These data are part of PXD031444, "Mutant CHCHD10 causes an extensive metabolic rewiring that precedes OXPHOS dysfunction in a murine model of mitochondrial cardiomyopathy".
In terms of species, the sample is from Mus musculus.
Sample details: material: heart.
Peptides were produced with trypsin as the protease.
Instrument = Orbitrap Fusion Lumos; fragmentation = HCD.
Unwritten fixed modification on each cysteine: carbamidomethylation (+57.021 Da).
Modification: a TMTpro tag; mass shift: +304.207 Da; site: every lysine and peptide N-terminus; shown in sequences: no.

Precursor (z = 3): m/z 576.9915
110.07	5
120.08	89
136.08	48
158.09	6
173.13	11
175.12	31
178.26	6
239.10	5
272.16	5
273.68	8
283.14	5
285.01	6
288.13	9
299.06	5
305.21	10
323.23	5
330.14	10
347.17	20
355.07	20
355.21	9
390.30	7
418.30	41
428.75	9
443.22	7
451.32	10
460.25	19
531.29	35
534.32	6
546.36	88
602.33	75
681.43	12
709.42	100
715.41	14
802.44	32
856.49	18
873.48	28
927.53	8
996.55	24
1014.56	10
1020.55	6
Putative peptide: IQYFASIAAIGDR
Est. probability: 99%
Mods: only the fixed ones
Calculated monoisotopic mass: 1727.9531 Da
Precursor mass error: -0.3 ppm
Share of listed intensity explained: 86%
Backbone bonds with an ion: 11 of 12
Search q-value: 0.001
Protein's organism: Mus musculus
Termini: one end was not made by the enzyme
Annotation: 120.08 F immonium; 136.08 Y immonium; 158.09 y1-NH3; 175.12 y1; 272.16 int. ASI; 305.21 whole tag; 330.14 y3-NH3; 347.17 y3; 390.30 a1; 418.30 b1; 443.22 y4-NH3; 460.25 y4; 531.29 y5; 546.36 b2; 602.33 y6; 681.43 a3; 709.42 b3; 715.41 y7; 802.44 y8; 856.49 b4; 873.48 y9; 927.53 b5; 996.55 b6-H2O; 1014.56 b6; 1020.55 y10